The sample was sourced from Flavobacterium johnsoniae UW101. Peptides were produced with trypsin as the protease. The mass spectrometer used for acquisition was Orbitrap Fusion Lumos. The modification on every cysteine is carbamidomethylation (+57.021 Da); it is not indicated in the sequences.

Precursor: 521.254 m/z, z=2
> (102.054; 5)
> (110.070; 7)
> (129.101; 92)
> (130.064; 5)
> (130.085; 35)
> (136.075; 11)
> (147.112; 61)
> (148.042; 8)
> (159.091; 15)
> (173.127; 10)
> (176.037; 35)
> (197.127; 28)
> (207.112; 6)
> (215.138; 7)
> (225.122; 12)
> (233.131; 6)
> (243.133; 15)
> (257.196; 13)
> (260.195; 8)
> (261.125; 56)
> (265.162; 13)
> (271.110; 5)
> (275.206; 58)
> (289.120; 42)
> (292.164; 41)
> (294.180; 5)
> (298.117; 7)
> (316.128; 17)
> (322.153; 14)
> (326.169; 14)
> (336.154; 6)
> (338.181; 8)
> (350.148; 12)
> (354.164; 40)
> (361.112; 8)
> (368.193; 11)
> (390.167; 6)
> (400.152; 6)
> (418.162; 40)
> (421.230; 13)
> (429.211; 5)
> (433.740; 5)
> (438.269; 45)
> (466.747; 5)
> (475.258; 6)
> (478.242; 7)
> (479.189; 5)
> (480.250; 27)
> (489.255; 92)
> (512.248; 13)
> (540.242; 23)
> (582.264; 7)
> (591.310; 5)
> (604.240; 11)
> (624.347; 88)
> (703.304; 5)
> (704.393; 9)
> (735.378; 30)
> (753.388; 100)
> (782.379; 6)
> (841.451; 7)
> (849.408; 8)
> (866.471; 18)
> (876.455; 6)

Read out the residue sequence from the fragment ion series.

The neutral mass is 1040.493 Da for the 2+ precursor at m/z 521.254.

y series (read from the C-terminus; start 19.018, water plus a proton):
y1 147.112: +128.094 = K
y2 275.206: +128.094 = K
y3 438.269: +163.063 = Y
y4 624.347: +186.078 = W
y5 753.388: +129.041 = E
y6 866.471: +113.083 = L/I
From: last y ion; to: whole peptide (MH+); difference: 175.03 = M(+15.99) with the terminal +27.99

b ladder from the N-terminus, baseline proton = 1.007:
b1 176.037: +175.030 = M(+15.99) with the terminal +27.99
b2 289.120: +113.083 = L/I
b3 418.162: +129.042 = E
b4 604.240: +186.078 = W
From the last b ion to the whole peptide (MH+ - H2O): 419.25 = residues left unassigned

The match is [Formyl]-M[Oxidation]IEWYKK (calculated mass 1040.500 Da). The mass differences alone cannot distinguish L from I.

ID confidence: 0.90
Annotation: 147.112: y1 +K, 275.206: y2 +K, 438.269: y3 +Y, 624.347: y4 +W, 753.388: y5 +E, 866.471: y6 +I, 433.740: y6^2+, 176.037: b1 +[Formyl]-M[Oxidation], 289.120: b2 +I, 418.162: b3 +E, 604.240: b4 +W, 129.101: y1-H2O, 130.085: y1-NH3, 257.196: y2-H2O, 735.378: y5-H2O, 368.193: y5-H2O^2+, 225.122: b2-CH4SO, 271.110: b2-H2O, 354.164: b3-CH4SO, 400.152: b3-H2O, 540.242: b4-CH4SO, 703.304: b5-CH4SO, 148.042: a1, 261.125: a2, 390.167: a3, 489.255: p-CH4SO^2+, 512.248: p-H2O^2+, 215.138: internal-IE-CO, 243.133: internal-IE, 292.164: internal-YK, 298.117: internal-EW-H2O, 316.128: internal-EW, 322.153: internal-WY-CO, 350.148: internal-WY, 429.211: internal-IEW, 478.242: internal-WYK, 479.189: internal-EWY, 102.054: imm. E, 136.075: imm. Y, 159.091: imm. W